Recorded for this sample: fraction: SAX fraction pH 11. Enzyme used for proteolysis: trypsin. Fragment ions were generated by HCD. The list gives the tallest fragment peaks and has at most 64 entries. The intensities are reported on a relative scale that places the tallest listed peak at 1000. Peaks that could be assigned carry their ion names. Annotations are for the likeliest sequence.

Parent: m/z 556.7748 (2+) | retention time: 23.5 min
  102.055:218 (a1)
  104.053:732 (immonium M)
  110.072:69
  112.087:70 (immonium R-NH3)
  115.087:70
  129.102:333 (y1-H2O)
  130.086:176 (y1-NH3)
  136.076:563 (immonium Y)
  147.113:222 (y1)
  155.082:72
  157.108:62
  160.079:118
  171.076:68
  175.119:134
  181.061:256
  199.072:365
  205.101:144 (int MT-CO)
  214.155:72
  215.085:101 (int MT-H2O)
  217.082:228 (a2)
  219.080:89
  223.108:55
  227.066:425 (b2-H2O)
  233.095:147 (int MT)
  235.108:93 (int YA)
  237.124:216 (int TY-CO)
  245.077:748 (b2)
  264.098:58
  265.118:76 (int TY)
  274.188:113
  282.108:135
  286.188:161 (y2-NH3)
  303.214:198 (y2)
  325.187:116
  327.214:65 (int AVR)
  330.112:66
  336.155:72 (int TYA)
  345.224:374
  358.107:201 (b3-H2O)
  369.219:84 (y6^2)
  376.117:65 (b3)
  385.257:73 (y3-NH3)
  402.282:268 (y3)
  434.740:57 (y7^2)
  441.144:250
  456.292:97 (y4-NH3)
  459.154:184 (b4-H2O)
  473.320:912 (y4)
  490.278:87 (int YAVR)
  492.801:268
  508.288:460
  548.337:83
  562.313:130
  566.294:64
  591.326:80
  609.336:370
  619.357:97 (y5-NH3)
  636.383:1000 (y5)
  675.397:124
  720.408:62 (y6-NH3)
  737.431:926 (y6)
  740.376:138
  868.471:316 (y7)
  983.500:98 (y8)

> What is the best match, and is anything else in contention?
EDMTYAVRK
Estimated confidence: firm, 99%

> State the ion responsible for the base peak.
m/z: 636.383 | Ion: y5 | Description: the last 5 residues (YAVRK), charge 1+

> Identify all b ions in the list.
b2 and b3.

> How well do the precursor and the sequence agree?
Theoretical m/z 556.7739; mass error +1.7 ppm.

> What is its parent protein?
Serine/arginine-rich splicing factor 1 (Srsf1, Q6PDM2), residues 166 to 174.